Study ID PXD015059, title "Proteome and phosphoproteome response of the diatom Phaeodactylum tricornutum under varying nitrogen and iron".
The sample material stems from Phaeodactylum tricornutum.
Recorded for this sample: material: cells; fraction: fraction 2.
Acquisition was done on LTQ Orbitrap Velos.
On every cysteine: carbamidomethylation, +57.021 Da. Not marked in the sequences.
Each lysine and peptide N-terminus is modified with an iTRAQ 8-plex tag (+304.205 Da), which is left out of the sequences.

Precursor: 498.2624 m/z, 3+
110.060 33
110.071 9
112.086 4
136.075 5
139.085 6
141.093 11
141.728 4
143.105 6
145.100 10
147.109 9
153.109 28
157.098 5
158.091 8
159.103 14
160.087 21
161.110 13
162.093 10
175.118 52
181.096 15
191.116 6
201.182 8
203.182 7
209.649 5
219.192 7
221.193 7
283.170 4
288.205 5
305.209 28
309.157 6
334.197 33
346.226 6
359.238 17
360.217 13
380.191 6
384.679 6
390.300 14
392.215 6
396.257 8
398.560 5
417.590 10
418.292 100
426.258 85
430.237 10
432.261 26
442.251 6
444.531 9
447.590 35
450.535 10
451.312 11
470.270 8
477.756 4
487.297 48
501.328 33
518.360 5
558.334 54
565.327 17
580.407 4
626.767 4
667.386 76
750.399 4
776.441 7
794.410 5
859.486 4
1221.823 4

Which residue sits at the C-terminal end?
Arginine [R].

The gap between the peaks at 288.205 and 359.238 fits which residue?
Spacing 71.033 -> alanine (A), residue mass 71.037.

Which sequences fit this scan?
IT[Phospho]LLT[Phospho]QALR, probability 99%

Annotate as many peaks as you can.
112.086 [imm R-NH3]; 158.091 [y1-NH3]; 175.118 [y1]; 288.205 [y2]; 305.209 [intact tag]; 359.238 [y3]; 390.300 [a1]; 418.292 [b1]; 470.270 [y4-NH3]; 487.297 [y4]; 501.328 [b2-H3PO4]

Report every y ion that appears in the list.
y1, y2, y3 and y4.

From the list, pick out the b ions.
b1.